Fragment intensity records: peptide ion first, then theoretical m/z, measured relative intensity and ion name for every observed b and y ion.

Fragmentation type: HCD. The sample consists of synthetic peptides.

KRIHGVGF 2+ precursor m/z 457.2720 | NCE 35
166.0863 (36%) [y1]  223.1077 (60%) [y2]  268.1768 (16%) [b4(2+)]
285.2033 (11%) [b2]  296.6875 (56%) [b5(2+)]  322.1761 (3%) [y3]
346.2217 (100%) [b6(2+)]  374.7325 (44%) [b7(2+)]  379.1976 (2%) [y4]
398.2874 (4%) [b3]  516.2565 (5%) [y5]  535.3463 (32%) [b4]
592.3678 (25%) [b5]  629.3406 (2%) [y6]  691.4362 (16%) [b6]
748.4576 (9%) [b7]  785.4417 (4%) [y7]

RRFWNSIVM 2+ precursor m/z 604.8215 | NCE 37
150.0583 (25%) [y1]  249.1267 (23%) [y2]  313.2095 (4%) [b2]
323.6823 (5%) [b4(2+)]  380.7037 (17%) [b5(2+)]  424.2197 (100%) [b6(2+)]
449.2428 (5%) [y4]  480.7617 (49%) [b7(2+)]  530.2960 (24%) [b8(2+)]
646.3572 (3%) [b4]  760.4001 (6%) [b5]  847.4322 (6%) [b6]
960.5162 (14%) [b7]

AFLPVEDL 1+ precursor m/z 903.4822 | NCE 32
132.1019 (11%) [y1]  219.1128 (27%) [b2]  247.1288 (6%) [y2]
332.1969 (9%) [b3]  376.1714 (17%) [y3]  429.2496 (8%) [b4]
572.2926 (100%) [y5]  685.3767 (6%) [y6]

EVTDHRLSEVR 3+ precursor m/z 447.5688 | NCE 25
175.1190 (3%) [y1]  229.1183 (7%) [b2]  274.1874 (14%) [y2]
380.2272 (8%) [y6(2+)]  448.7567 (69%) [y7(2+)]  490.2620 (4%) [y4]
506.2701 (19%) [y8(2+)]  534.2595 (1%) [b9(2+)]  556.7940 (100%) [y9(2+)]
583.7936 (1%) [b10(2+)]  603.3461 (3%) [y5]  606.3282 (7%) [y10(2+)]

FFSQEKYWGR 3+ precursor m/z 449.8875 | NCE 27
175.1190 (2%) [y1]  232.1404 (5%) [y2]  295.1441 (6%) [b2]
355.1927 (1%) [y5(2+)]  418.2197 (10%) [y3]  419.7140 (2%) [y6(2+)]
483.7432 (4%) [y7(2+)]  510.2347 (1%) [b4]  527.2593 (100%) [y8(2+)]
581.2831 (17%) [y4]  600.7935 (60%) [y9(2+)]  709.3780 (9%) [y5]
838.4206 (12%) [y6]  966.4792 (1%) [y7]

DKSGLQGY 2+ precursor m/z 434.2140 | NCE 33
182.0812 (100%) [y1]  239.1026 (45%) [y2]  244.1292 (12%) [b2]
315.1663 (3%) [b6(2+)]  331.1612 (5%) [b3]  343.6770 (1%) [b7(2+)]
367.1612 (3%) [y3]  388.1827 (9%) [b4]  480.2453 (1%) [y4]
501.2667 (16%) [b5]  537.2667 (28%) [y5]  629.3253 (7%) [b6]
686.3468 (7%) [b7]

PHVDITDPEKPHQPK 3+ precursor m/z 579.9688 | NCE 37
147.1128 (19%) [y1]  235.1190 (100%) [b2]  244.1656 (37%) [y2]
303.6715 (2%) [y5(2+)]  334.1874 (9%) [b3]  367.7190 (4%) [y6(2+)]
372.2242 (7%) [y3]  449.2143 (17%) [b4]  480.7667 (28%) [y8(2+)]
509.2831 (8%) [y4]  562.2984 (11%) [b5]  606.3358 (47%) [y5]
645.3461 (4%) [y11(2+)]  734.4308 (8%) [y6]  778.3730 (18%) [b7]
863.4734 (3%) [y7]  960.5261 (16%) [y8]  1004.4683 (4%) [b9]

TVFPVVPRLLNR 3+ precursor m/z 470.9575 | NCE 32
175.1190 (7%) [y1]  201.1234 (16%) [b2]  384.7456 (5%) [y6(2+)]
434.2798 (9%) [y7(2+)]  483.8140 (17%) [y8(2+)]  515.3300 (2%) [y4]
532.3404 (88%) [y9(2+)]  605.8746 (100%) [y10(2+)]  655.4088 (3%) [y11(2+)]
768.4839 (3%) [y6]

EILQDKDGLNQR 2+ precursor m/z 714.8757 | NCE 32
175.1190 (21%) [y1]  243.1339 (63%) [b2]  303.1775 (9%) [y2]
356.2180 (12%) [b3]  415.7276 (9%) [y7(2+)]  417.2205 (15%) [y3]
473.2411 (9%) [y8(2+)]  484.2766 (3%) [b4]  530.3045 (6%) [y4]
537.2703 (20%) [y9(2+)]  587.3260 (95%) [y5]  593.8124 (100%) [y10(2+)]
599.3035 (2%) [b5]  650.3544 (15%) [y11(2+)]  702.3529 (69%) [y6]
830.4479 (63%) [y7]  842.4254 (8%) [b7]  945.4749 (96%) [y8]
1073.5334 (53%) [y9]  1186.6174 (35%) [y10]  1254.6324 (1%) [b11]

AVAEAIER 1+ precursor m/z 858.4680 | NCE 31
171.1128 (8%) [b2]  175.1190 (100%) [y1]  242.1499 (7%) [b3]
304.1616 (15%) [y2]  371.1925 (19%) [b4]  417.2456 (8%) [y3]
442.2296 (57%) [b5]  488.2827 (87%) [y4]  555.3137 (20%) [b6]

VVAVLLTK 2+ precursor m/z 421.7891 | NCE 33
147.1128 (23%) [y1]  199.1441 (35%) [b2]  248.1605 (42%) [y2]
270.1812 (17%) [b3]  361.2445 (33%) [y3]  474.3286 (31%) [y4]
573.3970 (18%) [y5]  644.4341 (100%) [y6]  743.5026 (22%) [y7]

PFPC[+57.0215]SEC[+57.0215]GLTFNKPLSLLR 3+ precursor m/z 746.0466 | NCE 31
175.1190 (10%) [y1]  245.1284 (32%) [b2]  288.2030 (3%) [y2]
349.7316 (5%) [y6(2+)]  401.2871 (2%) [y3]  413.7791 (2%) [y7(2+)]
470.8005 (1%) [y8(2+)]  488.3191 (5%) [y4]  544.3348 (3%) [y9(2+)]
594.8586 (5%) [y10(2+)]  601.4032 (3%) [y5]  679.9114 (4%) [y12(2+)]
698.4559 (75%) [y6]  759.9267 (7%) [y13(2+)]  824.4480 (5%) [y14(2+)]
826.5509 (9%) [y7]  867.9640 (26%) [y15(2+)]  935.3386 (2%) [b8]
940.5938 (12%) [y8]  947.9793 (23%) [y16(2+)]  996.5057 (100%) [y17(2+)]
1048.4226 (1%) [b9]  1070.0399 (4%) [y18(2+)]  1087.6622 (10%) [y9]
1149.4703 (2%) [b10]  1188.7100 (11%) [y10]  1301.7939 (1%) [y11]
1358.8154 (4%) [y12]  1518.8461 (3%) [y13]  1734.9208 (2%) [y15]

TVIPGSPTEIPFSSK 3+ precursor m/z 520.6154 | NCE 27
201.1234 (98%) [b2]  283.1526 (48%) [y5(2+)]  314.2074 (25%) [b3]
321.1768 (6%) [y3]  339.6947 (4%) [y6(2+)]  468.2453 (7%) [y4]
503.2662 (21%) [y9(2+)]  555.3137 (12%) [b6]  565.2980 (100%) [y5]
623.8193 (45%) [y12(2+)]  678.3821 (17%) [y6]  680.3614 (24%) [y13(2+)]
807.4247 (13%) [y7]  882.4567 (25%) [b9]  908.4724 (11%) [y8]
1005.5251 (6%) [y9]  1092.5571 (2%) [y10]  1149.5786 (2%) [y11]